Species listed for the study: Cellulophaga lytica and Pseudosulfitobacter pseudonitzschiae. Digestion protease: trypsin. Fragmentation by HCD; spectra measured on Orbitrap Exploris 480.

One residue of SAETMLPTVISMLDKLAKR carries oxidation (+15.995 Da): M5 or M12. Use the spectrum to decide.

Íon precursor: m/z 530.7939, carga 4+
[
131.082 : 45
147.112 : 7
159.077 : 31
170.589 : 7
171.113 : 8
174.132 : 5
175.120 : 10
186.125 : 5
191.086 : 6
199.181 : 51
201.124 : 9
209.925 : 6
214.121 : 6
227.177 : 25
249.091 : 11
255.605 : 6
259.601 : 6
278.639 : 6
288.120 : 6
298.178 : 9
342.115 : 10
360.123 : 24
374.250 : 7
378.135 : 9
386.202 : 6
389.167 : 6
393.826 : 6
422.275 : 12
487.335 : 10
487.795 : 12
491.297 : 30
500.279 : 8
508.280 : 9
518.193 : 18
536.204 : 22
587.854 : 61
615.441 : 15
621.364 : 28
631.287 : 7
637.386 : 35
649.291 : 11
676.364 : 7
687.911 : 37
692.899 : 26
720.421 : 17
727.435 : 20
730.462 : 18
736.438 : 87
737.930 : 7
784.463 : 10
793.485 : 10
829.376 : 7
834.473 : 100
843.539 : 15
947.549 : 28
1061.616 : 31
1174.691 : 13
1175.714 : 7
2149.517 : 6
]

Result: site M5, SAETM[Oxidation]LPTVISMLDKLAKR. Checked against y10^2+ at 587.854, y12^2+ at 687.911 and y13^2+ at 736.438: M5 fits, no fit for M12.

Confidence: 99%
Peak assignments: 736.438: y13^2+, 587.854: y10^2+, 131.082: a2, 687.911: y12^2+, 637.386: y11^2+, 1061.616: y9, 159.077: b2, 491.297: y13^3+, 360.123: int. ETM[Oxidation]-18, 536.204: b5, 727.435: y13-18^2+, 518.193: b5-18, 730.462: y6, 843.539: y7, 615.441: y5, 1174.691: y10, 422.275: y7^2+, 487.795: y8^2+, 249.091: int. TM[Oxidation], 649.291: b6, 175.120: y1, 487.335: y4, 784.463: y14-17^2+, 378.135: int. ETM[Oxidation], 298.178: int. PTV, 201.124: int. TV, 631.287: b6-18, 374.250: y3, 829.376: b8-18, 288.120: b3, 389.167: b4